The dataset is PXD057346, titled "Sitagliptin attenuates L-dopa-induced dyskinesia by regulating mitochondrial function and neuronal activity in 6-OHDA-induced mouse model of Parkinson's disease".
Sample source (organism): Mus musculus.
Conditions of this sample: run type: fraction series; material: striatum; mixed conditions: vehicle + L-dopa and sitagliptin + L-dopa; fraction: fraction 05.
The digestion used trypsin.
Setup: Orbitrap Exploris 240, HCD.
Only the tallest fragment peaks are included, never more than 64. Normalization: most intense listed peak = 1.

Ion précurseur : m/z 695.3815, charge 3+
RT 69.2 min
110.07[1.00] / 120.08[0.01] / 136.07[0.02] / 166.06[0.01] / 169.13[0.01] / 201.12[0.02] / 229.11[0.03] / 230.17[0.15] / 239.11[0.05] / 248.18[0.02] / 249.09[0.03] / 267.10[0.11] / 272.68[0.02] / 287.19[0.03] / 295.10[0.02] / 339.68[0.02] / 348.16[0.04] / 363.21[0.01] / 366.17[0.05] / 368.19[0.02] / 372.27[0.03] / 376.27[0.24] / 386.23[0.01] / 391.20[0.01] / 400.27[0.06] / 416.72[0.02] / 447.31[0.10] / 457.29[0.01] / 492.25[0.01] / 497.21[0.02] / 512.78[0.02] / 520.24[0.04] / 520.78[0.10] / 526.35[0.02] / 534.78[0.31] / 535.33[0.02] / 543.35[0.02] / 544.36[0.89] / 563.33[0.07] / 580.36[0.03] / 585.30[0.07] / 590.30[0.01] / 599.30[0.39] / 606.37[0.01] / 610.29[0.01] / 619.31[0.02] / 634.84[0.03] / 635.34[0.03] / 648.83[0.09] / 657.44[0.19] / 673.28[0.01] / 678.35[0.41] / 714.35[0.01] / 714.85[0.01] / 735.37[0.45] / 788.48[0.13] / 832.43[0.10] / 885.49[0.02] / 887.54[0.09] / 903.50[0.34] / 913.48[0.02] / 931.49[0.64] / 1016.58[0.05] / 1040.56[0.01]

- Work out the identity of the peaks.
  376.27,y1
447.31,y2
544.36,y3
272.68,y3++
657.44,y4
788.48,y5
887.54,y6
1016.58,y7
287.19,b1
400.27,b2
563.33,b3
678.35,b4
735.37,b5
832.43,b6
931.49,b7
534.78,b8++
599.30,b9++
648.83,b10++
714.35,b11++
526.35,y3-H2O
913.48,b7-H2O
590.30,b9-H2O++
372.27,a2
535.33,a3
903.50,a7
201.12,int(EV-CO)
229.11,int(EV)
239.11,int(HE-CO)
249.09,int(HE-H2O)
267.10,int(HE)
348.16,int(VHE-H2O)
366.17,int(VHE)
391.20,int(GPVH)
497.21,int(HEVM)
110.07,H immonium
136.07,Y immonium
230.17,intact tag
714.85,b11++ iso1

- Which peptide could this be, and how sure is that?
  [+229.1629]-GLYDGPVHEVMLPAK[+229.1629] - 99%